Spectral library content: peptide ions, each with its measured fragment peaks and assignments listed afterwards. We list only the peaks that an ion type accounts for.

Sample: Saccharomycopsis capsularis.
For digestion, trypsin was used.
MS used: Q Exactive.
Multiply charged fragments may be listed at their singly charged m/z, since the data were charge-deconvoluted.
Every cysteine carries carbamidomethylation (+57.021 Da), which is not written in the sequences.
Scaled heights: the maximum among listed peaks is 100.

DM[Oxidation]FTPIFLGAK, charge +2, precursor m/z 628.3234
993.57[19] y9;745.46[100] y7;535.32[37] y5;410.14[10] b3;388.26[23] y4;358.21[28] internal-PIF;346.14[12] b3-CH4SO;312.19[7] internal-TPI
275.17[24] y3;263.07[90] b2;258.14[15] y3-NH3;242.15[7] internal-LGA;218.15[8] y2;201.12[49] y2-NH3;199.07[32] b2-CH4SO;147.11[52] y1
130.09[32] y1-NH3;129.10[51] y1-H2O;120.08[86] immonium F
Estimated confidence: 99%

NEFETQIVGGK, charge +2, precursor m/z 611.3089
978.52[25] y9;831.45[19] y8;702.41[30] y7;601.36[6] y6;473.31[12] y5;391.16[14] b3;359.16[6] internal-ETQ;341.15[6] internal-ETQ-H2O
261.15[65] y3;244.09[45] b2;226.08[33] b2-H2O;216.10[66] a2;204.13[16] y2;186.12[7] y2-H2O;147.11[37] y1;130.09[20] y1-NH3
129.10[59] y1-H2O;120.08[100] immonium F;102.05[28] immonium E;101.07[8] immonium Q
Estimated confidence: 98%